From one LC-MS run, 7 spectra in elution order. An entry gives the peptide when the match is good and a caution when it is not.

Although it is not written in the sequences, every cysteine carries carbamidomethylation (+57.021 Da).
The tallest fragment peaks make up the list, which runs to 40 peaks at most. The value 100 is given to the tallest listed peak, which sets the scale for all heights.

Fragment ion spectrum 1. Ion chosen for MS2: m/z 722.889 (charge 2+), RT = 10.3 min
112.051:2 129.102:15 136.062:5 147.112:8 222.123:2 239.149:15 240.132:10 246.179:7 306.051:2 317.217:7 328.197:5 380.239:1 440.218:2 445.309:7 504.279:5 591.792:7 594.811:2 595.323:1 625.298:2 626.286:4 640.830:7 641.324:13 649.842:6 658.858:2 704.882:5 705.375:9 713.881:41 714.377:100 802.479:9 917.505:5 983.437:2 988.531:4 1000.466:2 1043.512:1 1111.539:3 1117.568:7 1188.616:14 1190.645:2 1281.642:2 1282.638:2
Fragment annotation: 147.112 [y1 +K] | 246.179 [y2 +V] | 317.217 [y3 +A] | 445.309 [y4 +K] | 802.479 [y7 +KND] | 917.505 [y8 +D] | 988.531 [y9 +A] | 1117.568 [y10 +E] | 1188.616 [y11 +A] | 594.811 [y11^2] | 658.858 [y12^2 +K] | 328.197 [b3 +QKA] | 1000.466 [b9] | 649.842 [b12^2 +KAV] | 129.102 [y1-H2O] | 239.149 [b2-H2O] | 240.132 [b2-NH3] | 440.218 [b4-NH3] | 625.298 [b6-H2O] | 983.437 [b9-NH3] | 1111.539 [b10-NH3] | 591.792 [b11-NH3^2] | 1281.642 [b12-NH3] | 640.830 [b12-H2O^2] | 641.324 [b12-NH3^2] | 713.881 [parent-H2O^2] | 714.377 [parent-NH3^2] | 1282.638 [b12-NH3 M+1]
Putative IDs:
* QKAEADKNDKAVK | 0.99
Precursor neutral mass: 1443.763 Da

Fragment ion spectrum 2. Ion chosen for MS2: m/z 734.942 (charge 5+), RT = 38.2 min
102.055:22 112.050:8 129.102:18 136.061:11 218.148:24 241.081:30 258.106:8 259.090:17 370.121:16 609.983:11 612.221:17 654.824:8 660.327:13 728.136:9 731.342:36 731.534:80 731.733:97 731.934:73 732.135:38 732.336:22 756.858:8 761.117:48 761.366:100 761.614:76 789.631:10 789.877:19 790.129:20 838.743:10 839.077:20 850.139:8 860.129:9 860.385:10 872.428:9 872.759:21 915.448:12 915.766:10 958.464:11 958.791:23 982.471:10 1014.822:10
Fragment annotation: 218.148 [y2 +AK] | 609.983 [y16^3] | 838.743 [y22^3] | 872.428 [y23^3 +T] | 915.448 [y24^3 +E] | 958.464 [y25^3 +E] | 258.106 [b2 +QE] | 129.102 [y1-H2O] | 241.081 [b2-NH3] | 370.121 [b3-NH3] | 612.221 [b5-H2O] | 731.342 [parent-H2O^5] | 731.534 [parent-NH3^5] | 102.055 [imm. E] | 731.733 [parent-NH3^5 M+1] | 731.934 [parent-NH3^5 M+2] | 732.135 [parent-NH3^5 M+3] | 839.077 [y22^3 M+1] | 872.759 [y23^3 M+1] | 958.791 [y25^3 M+1]
Putative IDs:
* QEEENPAEETGEEKQDTQEKEGILPERAEEAK | 0.60
Precursor neutral mass: 3669.674 Da

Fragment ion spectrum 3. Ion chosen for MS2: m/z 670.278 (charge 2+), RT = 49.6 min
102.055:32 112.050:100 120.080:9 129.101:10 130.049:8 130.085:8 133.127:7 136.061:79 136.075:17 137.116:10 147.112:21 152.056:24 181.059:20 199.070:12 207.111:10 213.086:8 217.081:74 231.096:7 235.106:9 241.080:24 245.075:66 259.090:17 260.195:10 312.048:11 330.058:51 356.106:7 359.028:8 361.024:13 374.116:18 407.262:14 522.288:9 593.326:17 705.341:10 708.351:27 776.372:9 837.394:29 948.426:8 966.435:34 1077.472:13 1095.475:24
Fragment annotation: 147.112 [y1 +K] | 260.195 [y2 +L] | 407.262 [y3 +F] | 522.288 [y4 +D] | 593.326 [y5 +A] | 708.351 [y6 +D] | 837.394 [y7 +E] | 966.435 [y8 +E] | 1095.475 [y9 +E] | 245.075 [b2 +DE] | 374.116 [b3 +E] | 129.101 [y1-H2O] | 130.085 [y1-NH3] | 948.426 [y8-H2O] | 1077.472 [y9-H2O] | 356.106 [b3-H2O] | 217.081 [a2] | 231.096 [internal EE-CO] | 241.080 [internal EE-H2O] | 259.090 [internal EE] | 102.055 [imm. E] | 120.080 [imm. F]
Putative IDs:
* DEEEEDADFLK | 0.99
From protein: Probable ATP-dependent RNA helicase DDX10 (DDX10, Q13206); Precursor neutral mass: 1338.541 Da

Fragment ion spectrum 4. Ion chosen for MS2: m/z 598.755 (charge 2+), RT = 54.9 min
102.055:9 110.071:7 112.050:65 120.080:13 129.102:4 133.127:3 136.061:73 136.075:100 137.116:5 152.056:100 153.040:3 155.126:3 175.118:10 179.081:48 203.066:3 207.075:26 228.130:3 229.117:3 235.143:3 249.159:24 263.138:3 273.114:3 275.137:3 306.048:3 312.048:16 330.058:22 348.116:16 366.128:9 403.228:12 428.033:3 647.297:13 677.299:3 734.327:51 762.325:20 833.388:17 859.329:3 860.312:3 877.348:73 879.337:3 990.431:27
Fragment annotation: 175.118 [y1 +R] | 403.228 [y3 +LD] | 647.297 [y5 +ED] | 762.325 [y6 +D] | 877.348 [y7 +D] | 990.431 [y8 +I] | 207.075 [b1 +[+43.0058]-Y] | 179.081 [a1] | 229.117 [internal ID] | 102.055 [imm. E] | 136.075 [imm. Y]
Putative IDs:
* [+43.0058]-YIDDEDLDR | 0.99
From protein: BUD13 homolog (BUD13, Q9BRD0); Precursor neutral mass: 1195.495 Da

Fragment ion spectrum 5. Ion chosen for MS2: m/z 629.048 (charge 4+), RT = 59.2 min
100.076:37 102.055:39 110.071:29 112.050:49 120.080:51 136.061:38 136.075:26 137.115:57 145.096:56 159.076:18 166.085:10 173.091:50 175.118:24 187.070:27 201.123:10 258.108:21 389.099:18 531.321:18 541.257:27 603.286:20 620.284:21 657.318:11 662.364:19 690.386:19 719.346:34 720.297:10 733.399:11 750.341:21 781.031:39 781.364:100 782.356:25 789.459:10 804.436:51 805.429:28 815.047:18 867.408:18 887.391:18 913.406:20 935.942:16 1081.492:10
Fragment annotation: 175.118 [y1 +R] | 531.321 [y4 +LKD] | 662.364 [y5 +M] | 733.399 [y6 +A] | 804.436 [y7 +A] | 781.031 [y21^3] | 173.091 [b2 +AT] | 145.096 [a2] | 258.108 [internal GEA] | 102.055 [imm. E] | 110.071 [imm. H] | 120.080 [imm. F] | 781.364 [y21^3 M+1]
Putative IDs:
* ATGEADVHFETHEDAVAAMLKDR | 0.90
From protein: G-rich sequence factor 1 (GRSF1, Q12849); Precursor neutral mass: 2512.163 Da

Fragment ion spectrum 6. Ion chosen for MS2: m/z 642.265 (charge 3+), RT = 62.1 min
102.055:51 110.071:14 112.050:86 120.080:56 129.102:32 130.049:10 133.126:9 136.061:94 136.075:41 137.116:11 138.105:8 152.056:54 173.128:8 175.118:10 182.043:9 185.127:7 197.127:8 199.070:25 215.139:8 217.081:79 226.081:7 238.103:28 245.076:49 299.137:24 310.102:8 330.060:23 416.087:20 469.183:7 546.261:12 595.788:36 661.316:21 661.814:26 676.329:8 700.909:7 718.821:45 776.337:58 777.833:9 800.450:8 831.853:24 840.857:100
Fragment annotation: 175.118 [y1 +R] | 546.261 [y8^2] | 595.788 [y9^2 +V] | 661.316 [y10^2 +M] | 718.821 [y11^2 +D] | 776.337 [y12^2 +D] | 840.857 [y13^2 +E] | 245.076 [b2 +N[+0.9840]E] | 831.853 [y13-H2O^2] | 217.081 [a2] | 102.055 [imm. E] | 661.814 [y10^2 M+1]
Putative IDs:
* N[+0.9840]EEDDMVEMEEERLR | 0.99
From protein: Nucleobindin-2 (NUCB2, P80303); Precursor neutral mass: 1923.773 Da

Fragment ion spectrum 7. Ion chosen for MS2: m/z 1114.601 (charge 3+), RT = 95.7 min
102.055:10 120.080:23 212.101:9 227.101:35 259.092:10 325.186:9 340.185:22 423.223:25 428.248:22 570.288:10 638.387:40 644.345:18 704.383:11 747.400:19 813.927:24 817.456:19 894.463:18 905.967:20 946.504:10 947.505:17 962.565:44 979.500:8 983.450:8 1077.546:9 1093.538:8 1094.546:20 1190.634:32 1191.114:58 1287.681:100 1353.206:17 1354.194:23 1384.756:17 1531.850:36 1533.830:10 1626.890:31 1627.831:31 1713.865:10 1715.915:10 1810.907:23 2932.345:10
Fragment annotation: 704.383 [y6] | 817.456 [y7 +L] | 946.504 [y8 +E] | 1077.546 [y9 +M] | 1190.634 [y10 +L] | 1287.681 [y11 +P] | 644.345 [y11^2] | 1626.890 [y14 +PEL] | 813.927 [y14^2] | 1713.865 [y15 +S] | 905.967 [y16^2 +P] | 979.500 [y17^2 +F] | 428.248 [b4] | 638.387 [b6 +PI] | 962.565 [b9 +PNL] | 1384.756 [b13] | 1531.850 [b14 +F] | 1715.915 [b16 +PS] | 212.101 [internal PN] | 227.101 [internal PE] | 325.186 [internal IPN] | 340.185 [internal PEL] | 423.223 [internal PPLD] | 570.288 [internal PPLDF] | 102.055 [imm. E] | 120.080 [imm. F]
Putative IDs:
* AKDIPIPNLPPLDFPSPELPLMELSEDILK | 0.90
From protein: Nuclear receptor-binding factor 2 (NRBF2, Q96F24); Precursor neutral mass: 3340.781 Da

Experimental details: The material is from Homo sapiens. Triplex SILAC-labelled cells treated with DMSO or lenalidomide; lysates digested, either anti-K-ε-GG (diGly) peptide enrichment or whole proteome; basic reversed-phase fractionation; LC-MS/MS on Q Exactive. Recorded for this sample: extract: whole proteome; method: triplex SILAC (light/medium/heavy), basic reversed-phase fractionation, Q Exactive; silac mix: light lenalidomide 1 uM, medium lenalidomide 10 uM, heavy DMSO; fraction: A. The proteins underwent trypsin digestion. The spectra were recorded with HCD fragmentation.